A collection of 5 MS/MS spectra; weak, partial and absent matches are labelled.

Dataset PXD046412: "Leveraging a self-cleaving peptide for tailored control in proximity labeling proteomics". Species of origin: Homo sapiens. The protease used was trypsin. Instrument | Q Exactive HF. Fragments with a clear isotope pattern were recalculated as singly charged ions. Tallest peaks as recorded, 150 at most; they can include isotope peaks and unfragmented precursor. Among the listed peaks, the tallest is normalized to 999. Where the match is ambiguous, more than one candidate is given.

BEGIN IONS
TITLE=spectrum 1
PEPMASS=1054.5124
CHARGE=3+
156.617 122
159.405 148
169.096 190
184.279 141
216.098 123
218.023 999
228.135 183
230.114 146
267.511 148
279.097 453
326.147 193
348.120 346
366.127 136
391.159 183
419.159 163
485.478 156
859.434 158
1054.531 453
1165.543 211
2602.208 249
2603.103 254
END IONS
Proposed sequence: no peptide assigned

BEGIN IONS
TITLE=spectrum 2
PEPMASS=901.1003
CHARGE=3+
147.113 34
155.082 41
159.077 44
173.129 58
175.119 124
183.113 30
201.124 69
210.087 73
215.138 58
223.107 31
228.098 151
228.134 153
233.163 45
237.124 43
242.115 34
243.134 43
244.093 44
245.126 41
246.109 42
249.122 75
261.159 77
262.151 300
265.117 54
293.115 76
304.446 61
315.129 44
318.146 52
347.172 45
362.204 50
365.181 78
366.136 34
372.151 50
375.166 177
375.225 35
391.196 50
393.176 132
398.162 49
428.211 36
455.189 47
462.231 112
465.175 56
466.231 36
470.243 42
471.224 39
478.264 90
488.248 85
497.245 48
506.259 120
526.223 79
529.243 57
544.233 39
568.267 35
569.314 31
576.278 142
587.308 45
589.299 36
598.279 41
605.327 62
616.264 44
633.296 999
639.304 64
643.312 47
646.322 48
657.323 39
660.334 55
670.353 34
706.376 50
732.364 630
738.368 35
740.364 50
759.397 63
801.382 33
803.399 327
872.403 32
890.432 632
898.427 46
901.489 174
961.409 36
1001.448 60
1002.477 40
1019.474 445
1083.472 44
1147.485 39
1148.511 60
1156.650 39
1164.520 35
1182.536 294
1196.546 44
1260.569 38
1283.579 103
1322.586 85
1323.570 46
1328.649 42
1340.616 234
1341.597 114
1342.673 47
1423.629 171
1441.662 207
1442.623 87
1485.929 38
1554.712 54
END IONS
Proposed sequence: unknown

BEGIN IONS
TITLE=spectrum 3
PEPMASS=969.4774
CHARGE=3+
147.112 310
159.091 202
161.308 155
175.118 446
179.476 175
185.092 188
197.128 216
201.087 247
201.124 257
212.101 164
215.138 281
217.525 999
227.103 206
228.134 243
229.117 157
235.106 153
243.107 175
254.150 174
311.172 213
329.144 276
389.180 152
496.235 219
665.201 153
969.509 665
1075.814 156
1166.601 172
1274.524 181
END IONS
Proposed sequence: not identified

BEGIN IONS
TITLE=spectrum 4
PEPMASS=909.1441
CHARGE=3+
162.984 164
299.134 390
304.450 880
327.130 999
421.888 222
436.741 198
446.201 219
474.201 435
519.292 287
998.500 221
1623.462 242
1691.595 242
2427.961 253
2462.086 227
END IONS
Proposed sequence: [-17.0265]-QSGAFLSTSEGLILQLVGDAVHPQFK [uncertain, 60%]
Matched peaks: 519.292 = y4, 998.500 = y9, 327.130 = b4, 474.201 = b5 +F, 299.134 = a4, 446.201 = a5

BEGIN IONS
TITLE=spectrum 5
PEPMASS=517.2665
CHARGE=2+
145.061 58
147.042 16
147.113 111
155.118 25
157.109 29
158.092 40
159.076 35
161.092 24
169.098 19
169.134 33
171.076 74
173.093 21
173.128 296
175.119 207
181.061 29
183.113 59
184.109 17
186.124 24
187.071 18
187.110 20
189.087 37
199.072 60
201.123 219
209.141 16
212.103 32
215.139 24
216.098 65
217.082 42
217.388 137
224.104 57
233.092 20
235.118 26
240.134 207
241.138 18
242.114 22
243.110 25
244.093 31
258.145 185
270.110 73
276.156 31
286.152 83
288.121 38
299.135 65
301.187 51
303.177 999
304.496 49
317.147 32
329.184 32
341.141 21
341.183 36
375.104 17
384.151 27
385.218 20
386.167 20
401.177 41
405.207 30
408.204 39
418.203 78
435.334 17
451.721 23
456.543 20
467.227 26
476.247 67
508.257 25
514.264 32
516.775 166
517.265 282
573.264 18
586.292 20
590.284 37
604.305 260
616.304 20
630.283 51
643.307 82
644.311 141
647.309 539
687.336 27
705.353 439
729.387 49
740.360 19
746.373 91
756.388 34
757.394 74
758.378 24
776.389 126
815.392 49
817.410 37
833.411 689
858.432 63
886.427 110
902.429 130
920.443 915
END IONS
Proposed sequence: unassigned